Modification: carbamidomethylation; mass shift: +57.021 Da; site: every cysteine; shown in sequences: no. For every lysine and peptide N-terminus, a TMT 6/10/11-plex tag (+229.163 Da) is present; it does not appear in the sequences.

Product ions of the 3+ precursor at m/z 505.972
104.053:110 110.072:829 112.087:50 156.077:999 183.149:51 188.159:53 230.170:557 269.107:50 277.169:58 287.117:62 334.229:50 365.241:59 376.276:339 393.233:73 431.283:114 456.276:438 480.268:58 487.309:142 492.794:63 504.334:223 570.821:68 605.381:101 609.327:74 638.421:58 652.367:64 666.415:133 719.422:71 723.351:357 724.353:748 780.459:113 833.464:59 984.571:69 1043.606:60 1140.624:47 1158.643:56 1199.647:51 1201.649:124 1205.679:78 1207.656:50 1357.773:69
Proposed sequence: SRPLNNTQK (99%)
Elemental formula: C59[13C]8H116N18[15N]2O19
Backbone bonds with an ion: 6 of 8
Source protein: Aurora kinase A (AURKA, O14965)
Protein's organism: Homo sapiens
Observed mass: 1514.894 Da
Specificity: one end was not made by the enzyme
Residues whose order the peaks leave open: S1-R2, P3-L4
Peaks accounted for:
104.053 110 ?
110.072 829 ?
112.087 50 imm R-17
156.077 999 ?
183.149 51 ?
188.159 53 ?
230.170 557 intact tag
269.107 50 ?
277.169 58 b3-17^2
287.117 62 ?
334.229 50 ?
365.241 59 ?
376.276 339 y1
393.233 73 ?
431.283 114 ?
456.276 438 b2-17
480.268 58 ?
487.309 142 y2-17
492.794 63 ?
504.334 223 y2
570.821 68 b8^2
605.381 101 y3
609.327 74 ?
638.421 58 ?
652.367 64 ?
666.415 133 b4-17
719.422 71 y4
723.351 357 ?
724.353 748 ?
780.459 113 b5-17
833.464 59 y5
984.571 69 ?
1043.606 60 y7
1140.624 47 b8
1158.643 56 ?
1199.647 51 ?
1201.649 124 ?
1205.679 78 ?
1207.656 50 ?
1357.773 69 ?

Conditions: Species: Homo sapiens. Recorded for this sample: material: lysate mix of HEK293, K-562, HepG2 cells and placenta; method: kinobeads pull-down, TMT labelled. Proteolysis: trypsin.